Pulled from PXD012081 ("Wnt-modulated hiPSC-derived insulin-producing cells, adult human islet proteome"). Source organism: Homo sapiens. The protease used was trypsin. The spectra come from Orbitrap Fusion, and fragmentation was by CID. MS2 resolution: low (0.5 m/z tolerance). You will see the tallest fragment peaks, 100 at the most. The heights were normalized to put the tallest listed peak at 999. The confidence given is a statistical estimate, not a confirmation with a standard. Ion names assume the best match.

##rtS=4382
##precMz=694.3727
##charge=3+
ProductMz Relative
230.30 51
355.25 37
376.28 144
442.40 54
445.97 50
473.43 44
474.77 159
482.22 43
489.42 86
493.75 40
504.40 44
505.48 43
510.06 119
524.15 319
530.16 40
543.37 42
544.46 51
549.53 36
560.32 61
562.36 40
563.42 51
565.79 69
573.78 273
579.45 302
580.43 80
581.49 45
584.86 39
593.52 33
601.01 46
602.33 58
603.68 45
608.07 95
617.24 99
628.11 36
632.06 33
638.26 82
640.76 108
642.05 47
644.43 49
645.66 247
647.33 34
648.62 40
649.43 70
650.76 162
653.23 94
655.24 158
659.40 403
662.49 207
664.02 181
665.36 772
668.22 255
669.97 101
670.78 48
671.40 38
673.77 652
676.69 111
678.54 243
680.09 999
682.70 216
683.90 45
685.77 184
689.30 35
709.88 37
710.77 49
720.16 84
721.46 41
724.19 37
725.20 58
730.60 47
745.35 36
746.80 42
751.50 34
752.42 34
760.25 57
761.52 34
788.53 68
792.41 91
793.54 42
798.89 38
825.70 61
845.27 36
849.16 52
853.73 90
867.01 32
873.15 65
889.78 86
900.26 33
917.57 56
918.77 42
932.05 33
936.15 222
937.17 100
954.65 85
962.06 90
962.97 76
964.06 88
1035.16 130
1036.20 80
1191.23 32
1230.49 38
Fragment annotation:
- 720.16: y5+
- 849.16: y6+ +E
- 936.15: y7+ +S
- 1035.16: y8+ +V
- 1191.23: y10+ +GV
- 579.45: b3+ +(+229.16)-IVH
- 524.15: b8++
- 573.78: b9++ +V
- 617.24: b10++ +S
- 889.78: b14++
- 580.43: b3+ isotope
- 937.17: y7+ isotope
- 1036.20: y8+ isotope
Proposed sequence: (+229.16)-IVHLPTGVVSEC(+57.02)QQER
Probability: 0.99
Mods: a TMT 6/10/11-plex tag on the N-terminus and carbamidomethylation on C12
Monoisotopic mass: 2080.0938 Da
Bonds covered: 7 of 15
Organism: Homo sapiens
Measured neutral mass: 2080.096 Da
Order not fixed by the main ion series: I1-H3, L4-T6, G7-V8, C12-Q14, E15-R16